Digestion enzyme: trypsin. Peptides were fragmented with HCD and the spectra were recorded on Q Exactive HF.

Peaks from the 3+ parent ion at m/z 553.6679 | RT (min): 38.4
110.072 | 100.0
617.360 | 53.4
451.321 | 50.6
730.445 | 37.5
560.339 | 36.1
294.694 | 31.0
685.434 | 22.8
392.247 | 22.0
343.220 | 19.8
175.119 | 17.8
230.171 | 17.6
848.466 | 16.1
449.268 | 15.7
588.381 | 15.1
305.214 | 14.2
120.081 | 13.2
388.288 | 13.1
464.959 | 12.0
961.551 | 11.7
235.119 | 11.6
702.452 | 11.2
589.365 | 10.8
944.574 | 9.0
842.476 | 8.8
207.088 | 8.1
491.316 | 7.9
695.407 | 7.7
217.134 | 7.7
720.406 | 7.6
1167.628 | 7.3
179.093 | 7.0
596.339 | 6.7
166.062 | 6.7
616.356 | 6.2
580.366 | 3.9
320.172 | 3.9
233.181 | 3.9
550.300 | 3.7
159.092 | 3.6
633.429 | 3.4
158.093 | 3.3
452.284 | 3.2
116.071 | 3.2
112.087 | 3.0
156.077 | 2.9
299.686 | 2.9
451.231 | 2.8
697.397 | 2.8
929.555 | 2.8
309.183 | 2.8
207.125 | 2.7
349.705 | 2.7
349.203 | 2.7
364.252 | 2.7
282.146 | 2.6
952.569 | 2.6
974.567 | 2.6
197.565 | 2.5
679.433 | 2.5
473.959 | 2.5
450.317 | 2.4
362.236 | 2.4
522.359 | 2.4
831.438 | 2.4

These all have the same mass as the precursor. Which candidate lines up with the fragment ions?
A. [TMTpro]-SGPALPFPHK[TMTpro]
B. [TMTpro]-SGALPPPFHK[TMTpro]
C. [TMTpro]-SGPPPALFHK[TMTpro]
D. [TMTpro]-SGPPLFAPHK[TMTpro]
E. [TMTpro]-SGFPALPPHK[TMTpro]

Best fit: A

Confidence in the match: confident, 99%
Peak annotations: 110.072 immonium H | 120.081 immonium F | 207.125 int. PH-CO | 235.119 int. PH | 294.694 y2++ | 305.214 cleaved tag | 343.220 y3++ | 364.252 a1 | 392.247 b1 | 449.268 b2 | 451.321 y1 | 588.381 y2 | 589.365 a4 | 617.360 b4 | 685.434 y3 | 702.452 a5 | 730.445 b5 | 929.555 y5 | 974.567 b7